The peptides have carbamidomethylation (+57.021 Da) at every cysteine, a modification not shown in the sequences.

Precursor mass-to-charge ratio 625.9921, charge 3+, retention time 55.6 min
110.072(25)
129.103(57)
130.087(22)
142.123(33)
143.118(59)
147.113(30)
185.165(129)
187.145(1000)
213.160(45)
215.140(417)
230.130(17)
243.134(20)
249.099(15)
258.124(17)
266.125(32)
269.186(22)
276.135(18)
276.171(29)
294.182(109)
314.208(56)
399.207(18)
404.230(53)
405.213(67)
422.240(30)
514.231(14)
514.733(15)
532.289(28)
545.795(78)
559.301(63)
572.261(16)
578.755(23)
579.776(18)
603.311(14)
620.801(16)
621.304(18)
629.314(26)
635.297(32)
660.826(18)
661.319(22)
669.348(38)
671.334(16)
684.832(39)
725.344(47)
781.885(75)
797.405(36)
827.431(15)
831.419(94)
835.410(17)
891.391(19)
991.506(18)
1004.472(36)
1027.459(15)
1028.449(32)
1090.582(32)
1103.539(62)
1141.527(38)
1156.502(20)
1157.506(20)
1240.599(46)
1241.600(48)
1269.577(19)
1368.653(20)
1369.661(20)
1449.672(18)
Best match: TLVIEDDVRFEHQFK, probability 99%
Theoretical neutral mass: 1874.9527 Da
Precursor mass error: +1.0 ppm
Matched intensity: 74%
Bond coverage: 12 of 14
From protein: Procollagen galactosyltransferase 2 (COLGALT2, Q8IYK4)
Precursor neutral mass: 1874.954 Da
Marked peaks: 110.072 = imm. H, 129.103 = y1-H2O, 130.087 = y1-NH3, 147.113 = y1, 185.165 = LV-CO internal, 187.145 = a2, 213.160 = LV internal, 215.140 = b2, 243.134 = IE internal, 266.125 = HQ internal, 276.135 = QF internal, 276.171 = y2-H2O, 294.182 = y2, 314.208 = b3, 404.230 = y3-H2O, 405.213 = y3-NH3, 422.240 = y3, 532.289 = VRFE internal, 545.795 = y8++, 559.301 = y4, 603.311 = y9++, 660.826 = y10++, 725.344 = y11++, 781.885 = y12++, 831.419 = y13++, 835.410 = y6, 991.506 = y7, 1090.582 = y8, 1449.672 = y11

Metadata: Sample from Homo sapiens. The enzyme used for digestion was trypsin. Ion dissociation was performed by HCD.